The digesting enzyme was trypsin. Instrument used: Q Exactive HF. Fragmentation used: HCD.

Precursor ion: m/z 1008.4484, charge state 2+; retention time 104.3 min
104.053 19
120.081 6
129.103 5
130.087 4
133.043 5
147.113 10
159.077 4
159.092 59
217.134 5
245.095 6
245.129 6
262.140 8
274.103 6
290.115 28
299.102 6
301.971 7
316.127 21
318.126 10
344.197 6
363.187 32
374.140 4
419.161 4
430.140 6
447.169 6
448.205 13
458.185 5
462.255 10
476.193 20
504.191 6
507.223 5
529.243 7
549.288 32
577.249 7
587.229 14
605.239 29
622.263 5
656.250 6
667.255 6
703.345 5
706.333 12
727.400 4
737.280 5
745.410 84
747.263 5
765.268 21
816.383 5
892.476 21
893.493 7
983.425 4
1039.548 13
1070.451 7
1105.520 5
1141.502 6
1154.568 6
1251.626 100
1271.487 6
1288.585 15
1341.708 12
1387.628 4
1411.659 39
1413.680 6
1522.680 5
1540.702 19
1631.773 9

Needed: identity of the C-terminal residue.
K, lysine.

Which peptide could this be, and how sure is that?
TGMWEC[Carbamidomethyl]PDFFPVSVTDK (0.99)

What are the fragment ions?
imm(M) 104.053, imm(F) 120.081, y1-H2O 129.103, y1-NH3 130.087, imm(C(cam)) 133.043, y1 147.113, b2 159.077, imm(W) 159.092, int. FP-CO 217.134, int. FP 245.129, y2 262.140, b3 290.115, int. WE 316.127, int. MW 318.126, int. FPV 344.197, y3 363.187, int. MWE 447.169, a4 448.205, b4-H2O 458.185, y4 462.255, b4 476.193, int. GMWE 504.191, int. PDFF 507.223, y5 549.288, b5-H2O 587.229, b5 605.239, int. PDFFPV 703.345, y12++ 706.333, y7-H2O 727.400, y7 745.410, b6-H2O 747.263, b6 765.268, y8 892.476, y9 1039.548, y10 1154.568, y11 1251.626, b10 1271.487, y12 1411.659, y13-H2O 1522.680, y13 1540.702

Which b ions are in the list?
b2, b3, b4, b5, b6 and b10.

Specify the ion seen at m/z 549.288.
The m/z 549.288 peak is y5, meaning the last 5 residues (SVTDK), charge 1+.

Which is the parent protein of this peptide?
Beta-fructofuranosidase, insoluble isoenzyme CWINV2 (CWINV2, Q1PEF8), residues 237 to 253 (shared; other genes: 4).